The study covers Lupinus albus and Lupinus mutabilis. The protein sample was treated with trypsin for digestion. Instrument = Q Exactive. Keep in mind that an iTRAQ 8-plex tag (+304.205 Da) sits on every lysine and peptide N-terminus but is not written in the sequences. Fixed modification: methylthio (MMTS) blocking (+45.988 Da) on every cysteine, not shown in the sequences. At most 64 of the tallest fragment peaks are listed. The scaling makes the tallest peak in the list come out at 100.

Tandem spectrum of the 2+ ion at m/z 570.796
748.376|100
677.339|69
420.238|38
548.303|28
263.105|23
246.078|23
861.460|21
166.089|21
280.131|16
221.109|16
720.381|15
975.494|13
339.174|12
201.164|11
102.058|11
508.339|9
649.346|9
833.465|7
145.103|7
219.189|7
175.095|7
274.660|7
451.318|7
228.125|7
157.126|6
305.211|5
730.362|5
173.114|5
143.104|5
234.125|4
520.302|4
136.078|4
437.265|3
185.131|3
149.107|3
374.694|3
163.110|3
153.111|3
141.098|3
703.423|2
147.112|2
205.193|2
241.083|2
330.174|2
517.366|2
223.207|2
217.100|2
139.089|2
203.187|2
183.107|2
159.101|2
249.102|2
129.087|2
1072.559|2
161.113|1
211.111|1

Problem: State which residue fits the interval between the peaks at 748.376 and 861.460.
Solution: A gap of 113.084 fits leucine or isoleucine (L/I), residue mass 113.084.

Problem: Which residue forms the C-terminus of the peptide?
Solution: Residue: phenylalanine (F).

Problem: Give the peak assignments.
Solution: {"166.089": "y1", "280.131": "y2", "420.238": "b1", "548.303": "b2", "677.339": "b3", "748.376": "b4", "861.460": "b5", "975.494": "b6", "263.105": "y2-NH3", "730.362": "b4-H2O", "520.302": "a2", "649.346": "a3", "720.381": "a4", "833.465": "a5", "305.211": "cleaved tag"}

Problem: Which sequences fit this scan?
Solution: DQEAINF
P(correct): 0.99

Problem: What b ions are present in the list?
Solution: b1, b2, b3, b4, b5 and b6.

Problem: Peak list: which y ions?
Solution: y1 and y2.